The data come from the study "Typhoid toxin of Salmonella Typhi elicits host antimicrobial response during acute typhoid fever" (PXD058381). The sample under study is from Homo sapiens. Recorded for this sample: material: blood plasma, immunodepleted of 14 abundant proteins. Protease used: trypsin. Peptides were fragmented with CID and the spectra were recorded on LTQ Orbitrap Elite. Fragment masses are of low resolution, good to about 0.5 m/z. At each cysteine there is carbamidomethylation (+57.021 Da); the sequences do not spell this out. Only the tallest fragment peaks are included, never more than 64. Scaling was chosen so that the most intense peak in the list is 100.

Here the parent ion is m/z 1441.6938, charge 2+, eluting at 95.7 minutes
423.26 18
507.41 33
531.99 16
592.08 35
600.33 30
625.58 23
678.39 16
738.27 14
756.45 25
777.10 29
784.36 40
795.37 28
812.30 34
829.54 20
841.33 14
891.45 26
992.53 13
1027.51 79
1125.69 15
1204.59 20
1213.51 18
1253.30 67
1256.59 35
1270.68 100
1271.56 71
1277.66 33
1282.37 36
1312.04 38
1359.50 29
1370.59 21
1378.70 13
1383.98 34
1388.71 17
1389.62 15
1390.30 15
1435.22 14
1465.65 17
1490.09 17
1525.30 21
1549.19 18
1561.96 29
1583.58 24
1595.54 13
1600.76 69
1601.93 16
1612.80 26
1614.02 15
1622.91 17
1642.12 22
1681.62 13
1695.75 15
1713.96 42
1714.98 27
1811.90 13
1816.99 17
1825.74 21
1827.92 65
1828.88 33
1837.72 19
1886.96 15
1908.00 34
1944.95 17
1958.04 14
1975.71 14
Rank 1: NQECIALPENICGIGWHLVGNSCLK
Est. probability: 99%
Formula: C123H196N36O38S3 | Calculated mass: 2881.3673 Da | Mass error: +2.0 ppm | Bond coverage: 12 of 24 | Protein match: Attractin (ATRN, O75882) | Position in protein: 777-801 | Taxon: Homo sapiens
Annotated peaks: 507.41 y4; 678.39 y6; 1027.51 y9; 1213.51 y10; 1270.68 y11; 1383.98 y12; 1600.76 y14; 1713.96 y15; 1827.92 y16; 1256.59 y22^2+; 531.99 b4; 829.54 b7; 1282.37 b11; 1612.80 b14; 812.30 b7-NH3; 1837.72 b16-H2O; 1312.04 b23^2+ or y23-H2O^2+; 1271.56 y11 isotope; 1601.93 y14 isotope; 1714.98 y15 isotope; 1828.88 y16 isotope